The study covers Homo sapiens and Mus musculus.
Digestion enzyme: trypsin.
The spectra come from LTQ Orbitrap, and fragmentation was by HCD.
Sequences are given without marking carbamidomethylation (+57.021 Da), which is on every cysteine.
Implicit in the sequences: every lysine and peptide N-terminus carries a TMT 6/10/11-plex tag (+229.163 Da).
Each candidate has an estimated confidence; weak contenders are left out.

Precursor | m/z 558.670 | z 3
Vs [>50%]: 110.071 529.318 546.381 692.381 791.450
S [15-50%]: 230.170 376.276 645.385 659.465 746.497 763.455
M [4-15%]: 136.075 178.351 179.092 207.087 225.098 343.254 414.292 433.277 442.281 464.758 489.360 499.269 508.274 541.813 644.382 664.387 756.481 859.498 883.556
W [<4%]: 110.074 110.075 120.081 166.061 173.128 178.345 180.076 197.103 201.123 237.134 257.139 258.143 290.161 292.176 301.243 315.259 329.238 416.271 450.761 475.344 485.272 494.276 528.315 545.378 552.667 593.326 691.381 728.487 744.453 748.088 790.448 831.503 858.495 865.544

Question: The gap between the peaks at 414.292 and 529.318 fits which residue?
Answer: The residue mass of aspartate (D) is 115.027, which matches the gap of 115.026.

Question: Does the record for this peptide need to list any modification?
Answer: None to report.

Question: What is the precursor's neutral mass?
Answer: 1672.988 Da, which is the difference m/z − 1.00728 multiplied by 3.

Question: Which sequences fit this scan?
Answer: LADYVHSLGLK
Probability correct: 99%

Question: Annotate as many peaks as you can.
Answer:
mz,ion
110.071,immonium H
529.318,b3
692.381,b4
791.450,b5
546.381,y3
746.497,y5
659.465,y4
376.276,y1
230.170,tag ion
763.455,a5
499.269,b7-H2O++
464.758,b6++
225.098,HS internal
664.387,a4
489.360,y2
136.075,immonium Y
508.274,b7++
433.277,y6-H2O++
883.556,y6
343.254,b1
207.087,HS-H2O internal
414.292,b2
442.281,y6++
552.667,parent-H2O+++
173.128,SL-CO internal
728.487,y5-H2O
315.259,a1
865.544,y6-H2O
258.143,SLG internal
593.326,b9++
197.103,HS-CO internal
201.123,SL internal
237.134,VH internal